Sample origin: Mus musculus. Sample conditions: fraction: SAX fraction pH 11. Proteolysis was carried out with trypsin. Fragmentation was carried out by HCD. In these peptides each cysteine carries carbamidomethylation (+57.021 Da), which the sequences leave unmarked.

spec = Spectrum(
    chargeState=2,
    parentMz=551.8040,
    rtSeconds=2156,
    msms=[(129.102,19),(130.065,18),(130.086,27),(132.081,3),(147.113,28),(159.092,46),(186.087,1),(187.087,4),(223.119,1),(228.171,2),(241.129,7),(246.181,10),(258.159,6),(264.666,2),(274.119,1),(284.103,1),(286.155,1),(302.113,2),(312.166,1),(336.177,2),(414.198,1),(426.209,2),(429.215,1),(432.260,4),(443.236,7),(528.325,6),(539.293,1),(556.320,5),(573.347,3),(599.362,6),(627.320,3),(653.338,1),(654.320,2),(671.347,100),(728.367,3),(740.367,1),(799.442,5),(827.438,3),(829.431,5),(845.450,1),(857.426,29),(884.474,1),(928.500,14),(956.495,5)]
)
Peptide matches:
1. TRANIDWVK 0.99
Chemical formula: C49H79N15O14
Theoretical neutral mass: 1101.5931 Da
Share of listed intensity explained: 87%
Species: Mus musculus
Order taken from the database: T1-R2, A3-N4
Peaks accounted for: 129.10 y1-H2O | 130.09 y1-NH3 | 147.11 y1 | 159.09 imm. W | 186.09 AN internal | 228.17 y2-H2O | 241.13 b2-NH3 | 246.18 y2 | 258.16 b2 | 274.12 DW-CO internal | 286.16 WV internal | 302.11 DW internal | 312.17 b3-NH3 | 336.18 b6++ | 414.20 ANID internal | 426.21 b4-NH3 | 429.22 b7++ | 432.26 y3 | 443.24 b4 | 528.33 a5 | 539.29 b5-NH3 | 556.32 b5 | 653.34 b6-H2O | 654.32 b6-NH3 | 671.35 b6 | 827.44 y7-H2O | 829.43 a7 | 845.45 y7 | 857.43 b7 | 928.50 a8 | 956.50 b8